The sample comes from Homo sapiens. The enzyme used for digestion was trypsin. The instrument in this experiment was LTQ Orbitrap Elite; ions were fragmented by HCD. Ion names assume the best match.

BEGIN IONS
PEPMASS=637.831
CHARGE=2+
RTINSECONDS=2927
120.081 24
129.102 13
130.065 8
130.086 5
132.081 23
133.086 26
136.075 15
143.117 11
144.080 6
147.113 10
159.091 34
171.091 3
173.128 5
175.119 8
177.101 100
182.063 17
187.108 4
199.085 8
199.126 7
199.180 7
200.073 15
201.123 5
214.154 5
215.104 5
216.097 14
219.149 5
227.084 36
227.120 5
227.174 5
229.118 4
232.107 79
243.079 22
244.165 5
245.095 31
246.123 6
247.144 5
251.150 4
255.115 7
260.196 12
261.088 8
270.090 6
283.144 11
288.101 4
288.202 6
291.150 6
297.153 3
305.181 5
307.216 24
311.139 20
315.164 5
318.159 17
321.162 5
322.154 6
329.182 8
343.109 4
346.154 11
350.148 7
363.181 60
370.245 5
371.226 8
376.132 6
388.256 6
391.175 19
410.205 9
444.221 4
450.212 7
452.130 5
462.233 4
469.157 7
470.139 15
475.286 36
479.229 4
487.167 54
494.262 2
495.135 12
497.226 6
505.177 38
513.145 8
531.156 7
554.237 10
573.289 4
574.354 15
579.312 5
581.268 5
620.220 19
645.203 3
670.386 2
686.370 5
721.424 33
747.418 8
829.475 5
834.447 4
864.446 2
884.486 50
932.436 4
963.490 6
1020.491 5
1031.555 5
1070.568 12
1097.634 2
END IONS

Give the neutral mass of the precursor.
(m/z − 1.00728) × 2 = 1273.647 Da.

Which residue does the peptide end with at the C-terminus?
Lysine, K.

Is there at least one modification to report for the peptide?
Yes; carbamidomethylation on the N-terminus.

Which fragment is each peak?
147.113 [y1 +K] | 260.196 [y2 +L] | 388.256 [y3 +Q] | 475.286 [y4 +S] | 574.354 [y5 +V] | 721.424 [y6 +F] | 884.486 [y7 +Y] | 1070.568 [y8 +W] | 391.175 [b2 +(+57.02)-FW] | 554.237 [b3 +Y] | 129.102 [y1-18] | 130.086 [y1-17] | 370.245 [y3-18] | 371.226 [y3-17] | 177.101 [a1] | 363.181 [a2] | 297.153 [int VSQ-18] | 315.164 [int VSQ] | 329.182 [int SQL] | 410.205 [int YFV] | 462.233 [int FVSQ] | 120.081 [imm. F] | 136.075 [imm. Y] | 159.091 [imm. W]

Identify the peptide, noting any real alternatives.
(+57.02)-FWYFVSQLK
Assignment confidence: 85%

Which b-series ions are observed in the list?
b2 and b3.

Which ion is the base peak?
The peak at m/z 177.101 is assigned to a1, which represents the first residue (F), charge 1+, minus CO.

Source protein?
Large ribosomal subunit protein eL20 (RPL18A, Q02543), residues 44 to 52.

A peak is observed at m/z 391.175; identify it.
m/z 391.175, ion b2, the first 2 residues (FW), charge 1+.